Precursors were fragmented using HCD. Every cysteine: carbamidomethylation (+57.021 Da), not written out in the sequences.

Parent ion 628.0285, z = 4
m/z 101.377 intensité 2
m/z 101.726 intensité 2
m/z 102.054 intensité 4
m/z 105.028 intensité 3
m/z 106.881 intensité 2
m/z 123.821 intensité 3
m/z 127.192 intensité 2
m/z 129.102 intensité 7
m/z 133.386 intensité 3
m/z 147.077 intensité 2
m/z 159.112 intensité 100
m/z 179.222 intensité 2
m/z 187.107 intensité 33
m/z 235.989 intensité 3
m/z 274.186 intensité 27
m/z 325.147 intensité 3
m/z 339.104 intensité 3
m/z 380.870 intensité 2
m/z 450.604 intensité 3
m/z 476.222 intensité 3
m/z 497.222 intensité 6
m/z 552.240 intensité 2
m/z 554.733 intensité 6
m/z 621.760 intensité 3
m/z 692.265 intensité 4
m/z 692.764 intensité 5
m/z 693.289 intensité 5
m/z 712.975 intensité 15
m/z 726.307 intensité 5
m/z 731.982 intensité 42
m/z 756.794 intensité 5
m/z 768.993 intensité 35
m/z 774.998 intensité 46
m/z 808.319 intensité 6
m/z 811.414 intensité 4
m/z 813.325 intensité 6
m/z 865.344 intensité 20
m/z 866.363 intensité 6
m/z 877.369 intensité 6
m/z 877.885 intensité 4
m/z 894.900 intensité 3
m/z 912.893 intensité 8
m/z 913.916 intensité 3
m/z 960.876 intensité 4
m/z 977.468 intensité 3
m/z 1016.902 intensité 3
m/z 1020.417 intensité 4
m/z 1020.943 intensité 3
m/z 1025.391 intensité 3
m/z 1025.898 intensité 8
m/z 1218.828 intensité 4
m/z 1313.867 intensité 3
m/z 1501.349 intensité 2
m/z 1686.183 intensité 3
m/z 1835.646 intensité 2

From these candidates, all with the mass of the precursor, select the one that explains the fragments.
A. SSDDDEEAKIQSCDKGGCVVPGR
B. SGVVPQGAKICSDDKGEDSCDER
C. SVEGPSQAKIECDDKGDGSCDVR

Answer C: SVEGPSQAKIECDDKGDGSCDVR.

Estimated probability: 99%
Marked peaks: Imm-E = 102.054; a2 = 159.112; b2 = 187.107; y2 = 274.186; y9++ = 497.222; y10++ = 554.733; y12++ = 692.265; y12++ M+1 = 692.764; y6 = 693.289; y19+++ = 712.975; y20+++ = 731.982; y13++ = 756.794; y21+++ = 774.998; y7 = 808.319; y14++ = 813.325; y8 = 865.344; y15++ = 877.369; y16++ = 912.893